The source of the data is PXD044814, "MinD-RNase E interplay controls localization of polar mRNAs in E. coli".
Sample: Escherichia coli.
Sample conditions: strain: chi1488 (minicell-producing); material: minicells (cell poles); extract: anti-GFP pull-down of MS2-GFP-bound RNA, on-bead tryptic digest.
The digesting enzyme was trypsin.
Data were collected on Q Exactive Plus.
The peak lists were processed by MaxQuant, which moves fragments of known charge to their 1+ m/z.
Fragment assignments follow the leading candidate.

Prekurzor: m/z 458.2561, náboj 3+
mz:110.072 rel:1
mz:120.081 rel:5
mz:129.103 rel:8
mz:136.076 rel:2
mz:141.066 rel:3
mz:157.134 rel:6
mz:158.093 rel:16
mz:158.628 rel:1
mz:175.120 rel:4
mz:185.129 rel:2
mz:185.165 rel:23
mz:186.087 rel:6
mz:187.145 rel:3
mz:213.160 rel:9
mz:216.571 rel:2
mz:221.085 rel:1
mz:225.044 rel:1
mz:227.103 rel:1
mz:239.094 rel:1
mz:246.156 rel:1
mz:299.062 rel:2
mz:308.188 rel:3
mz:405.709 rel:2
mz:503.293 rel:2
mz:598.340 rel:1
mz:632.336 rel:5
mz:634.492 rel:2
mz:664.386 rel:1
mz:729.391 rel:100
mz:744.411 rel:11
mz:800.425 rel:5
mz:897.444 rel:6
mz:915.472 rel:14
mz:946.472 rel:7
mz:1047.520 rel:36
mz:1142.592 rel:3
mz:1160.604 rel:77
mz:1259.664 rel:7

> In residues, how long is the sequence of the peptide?
Its length is 13 residues.

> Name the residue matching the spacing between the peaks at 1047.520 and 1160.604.
The peaks are 113.084 apart, matching leucine or isoleucine (L/I) with residue mass 113.084.

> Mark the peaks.
158.093: y1-NH3, 175.120: y1, 185.165: a2, 213.160: b2, 308.188: y6²⁺, 598.340: y6-NH3, 744.411: y7, 946.472: y9, 1047.520: y10, 1142.592: y11-H2O, 1160.604: y11, 1259.664: y12

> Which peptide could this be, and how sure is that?
LVITSDEGVRAGR (confidence 99%)

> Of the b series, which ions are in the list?
b2.

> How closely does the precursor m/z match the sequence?
The calculated m/z comes out at 458.2563, for an error of -0.4 ppm.